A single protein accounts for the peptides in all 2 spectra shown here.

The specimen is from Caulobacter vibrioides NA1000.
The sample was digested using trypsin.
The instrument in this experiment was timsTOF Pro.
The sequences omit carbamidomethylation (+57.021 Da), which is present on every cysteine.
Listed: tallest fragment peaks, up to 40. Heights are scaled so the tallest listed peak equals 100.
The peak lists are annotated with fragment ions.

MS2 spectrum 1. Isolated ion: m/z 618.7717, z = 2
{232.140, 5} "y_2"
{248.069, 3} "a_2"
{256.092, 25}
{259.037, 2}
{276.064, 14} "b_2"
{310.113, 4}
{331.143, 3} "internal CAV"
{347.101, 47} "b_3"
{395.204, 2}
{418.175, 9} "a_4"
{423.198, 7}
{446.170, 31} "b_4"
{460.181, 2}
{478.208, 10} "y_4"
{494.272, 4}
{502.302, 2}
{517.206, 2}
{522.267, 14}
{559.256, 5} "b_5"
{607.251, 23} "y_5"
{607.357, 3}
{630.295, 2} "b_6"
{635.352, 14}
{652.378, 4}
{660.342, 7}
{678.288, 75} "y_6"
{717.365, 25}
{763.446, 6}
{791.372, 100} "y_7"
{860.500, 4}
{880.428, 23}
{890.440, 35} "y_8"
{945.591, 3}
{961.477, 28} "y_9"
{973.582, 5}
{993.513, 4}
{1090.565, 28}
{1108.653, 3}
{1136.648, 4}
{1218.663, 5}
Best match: DCAVIAEMDGR [very high]
Probably mixed in: HGDIVLKPLYGGGGSGVAR, 3+, precursor 618.34. Ions: b_3 (310.113) | b_4 (423.198) | b_5 (522.267) | b_6 (635.352) | y_8 (660.342) | y_9 (717.365) | b_7 (763.446) | b_8 (860.500) | y_10 (880.428) | b_9 (973.582) | y_11 (993.513) | y_12 (1090.565) | b_10 (1136.648) | y_13 (1218.663)

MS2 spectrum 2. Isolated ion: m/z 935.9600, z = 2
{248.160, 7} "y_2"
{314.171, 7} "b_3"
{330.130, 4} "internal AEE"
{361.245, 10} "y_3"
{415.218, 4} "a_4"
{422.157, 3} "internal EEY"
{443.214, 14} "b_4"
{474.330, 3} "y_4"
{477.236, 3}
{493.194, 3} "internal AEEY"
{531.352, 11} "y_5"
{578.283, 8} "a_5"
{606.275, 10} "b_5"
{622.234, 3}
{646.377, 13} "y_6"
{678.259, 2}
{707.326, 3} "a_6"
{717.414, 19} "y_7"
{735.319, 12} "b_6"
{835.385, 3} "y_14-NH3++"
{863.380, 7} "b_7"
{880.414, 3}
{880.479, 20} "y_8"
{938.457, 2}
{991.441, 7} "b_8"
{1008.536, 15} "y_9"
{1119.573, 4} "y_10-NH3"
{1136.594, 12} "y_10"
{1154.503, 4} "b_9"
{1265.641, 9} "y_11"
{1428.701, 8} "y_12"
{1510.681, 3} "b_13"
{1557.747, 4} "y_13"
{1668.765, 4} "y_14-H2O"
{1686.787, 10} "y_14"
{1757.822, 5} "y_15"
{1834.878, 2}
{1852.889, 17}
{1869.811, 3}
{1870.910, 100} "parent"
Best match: LAEEYEQQYADGLITK [very high]

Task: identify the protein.
DNA-directed RNA polymerase subunit beta' (rpoC, Q9AAU1).

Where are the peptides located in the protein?
LAEEYEQQYADGLITK (660-675), DCAVIAEMDGR (1143-1153).

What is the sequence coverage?
27 of 1396 residues covered (2%).